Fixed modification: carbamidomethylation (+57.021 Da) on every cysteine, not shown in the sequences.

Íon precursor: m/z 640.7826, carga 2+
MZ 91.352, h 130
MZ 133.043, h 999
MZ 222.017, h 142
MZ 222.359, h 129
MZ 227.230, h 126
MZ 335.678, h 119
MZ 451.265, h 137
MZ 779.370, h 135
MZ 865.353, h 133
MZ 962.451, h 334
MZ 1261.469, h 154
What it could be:
#1 SACPSPDDYLR - tentative
Precursor neutral mass: 1279.551 Da
Peak annotations:
* 133.04 = imm C(cam)
* 962.45 = y8
* 451.27 = y3

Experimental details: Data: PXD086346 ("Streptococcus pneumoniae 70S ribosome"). Biological source: Streptococcus pneumoniae TIGR4. Digestion protease: trypsin. The instrument used was Q Exactive HF.